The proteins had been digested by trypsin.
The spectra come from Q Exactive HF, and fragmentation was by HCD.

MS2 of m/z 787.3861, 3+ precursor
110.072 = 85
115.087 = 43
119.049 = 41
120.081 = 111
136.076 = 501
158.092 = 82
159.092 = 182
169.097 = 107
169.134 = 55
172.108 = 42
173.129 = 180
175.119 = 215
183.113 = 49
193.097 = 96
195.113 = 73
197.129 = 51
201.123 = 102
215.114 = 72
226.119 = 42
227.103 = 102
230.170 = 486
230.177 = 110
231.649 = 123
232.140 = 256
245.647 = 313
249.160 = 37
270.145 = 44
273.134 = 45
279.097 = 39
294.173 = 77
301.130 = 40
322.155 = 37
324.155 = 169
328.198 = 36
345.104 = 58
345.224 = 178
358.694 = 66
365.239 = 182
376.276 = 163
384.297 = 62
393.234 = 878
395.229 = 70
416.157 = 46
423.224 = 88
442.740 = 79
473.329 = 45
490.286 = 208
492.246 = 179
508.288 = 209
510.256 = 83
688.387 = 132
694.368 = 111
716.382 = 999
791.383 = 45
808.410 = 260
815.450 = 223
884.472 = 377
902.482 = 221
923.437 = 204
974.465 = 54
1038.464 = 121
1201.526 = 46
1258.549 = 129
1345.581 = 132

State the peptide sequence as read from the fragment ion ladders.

The neutral mass is 2359.136 Da for the 3+ precursor at m/z 787.3861.

From the C-terminus, the y series, with water plus one proton (19.018) as its origin:
y1 175.119: +156.101 = R
y2 232.140: +57.021 = G
y3 345.224: +113.084 = L/I
y4 508.288: +163.064 = Y
y5 694.368: +186.080 = W
y6 808.410: +114.042 = N
y7 923.437: +115.027 = D
y8 1038.464: +115.027 = D
y9 1201.526: +163.062 = Y
y10 1258.549: +57.023 = G
y11 1345.581: +87.032 = S
Remaining mass between the last y ion and MH+: 1014.56 = unidentified residues

From the N-terminus, the b series, with one proton (1.007) as its origin:
b1 393.234: +392.227 = Y with the terminal +229.16
b2 490.286: +97.052 = P
b4 716.382: +226.096 = a gap consistent with E + P
b5 815.450: +99.068 = V
b6 902.482: +87.032 = S

Across the two ladders, b 902.482 to the complement of y 1345.581: 113.09 = L/I

Combined: [TMT6plex]-YP{226.096}VSLSGYDDNWYLGR. These steps give only the mass of each gap. Any L could be I.

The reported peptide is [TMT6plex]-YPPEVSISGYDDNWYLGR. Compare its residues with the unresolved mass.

226.096: PE, 226.095 by calculation
The whole peptide comes to 2359.132 Da, against 2359.136 measured.

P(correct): 99%
Identified fragments:
175.119: y1 +R
232.140: y2 +G
345.224: y3 +L
508.288: y4 +Y
694.368: y5 +W
808.410: y6 +N
923.437: y7 +D
1038.464: y8 +D
1201.526: y9 +Y
1258.549: y10 +G
1345.581: y11 +S
393.234: b1 +[TMT6plex]-Y
490.286: b2 +P
716.382: b4 +PE
815.450: b5 +V
902.482: b6 +S
158.092: y1-17
215.114: y2-17
328.198: y3-17
791.383: y6-17
884.472: b6-18
365.239: a1
688.387: a4
173.129: SI-28 internal
183.113: SI-18 internal
195.113: PP internal
201.123: SI internal
227.103: PE internal
273.134: NW-28 internal
279.097: YD internal
301.130: NW internal
324.155: PPE internal
345.104: DDN internal
416.157: DNW internal
423.224: PPEV internal
510.256: PPEVS internal
136.076: Y immonium
159.092: W immonium
230.170: cleaved tag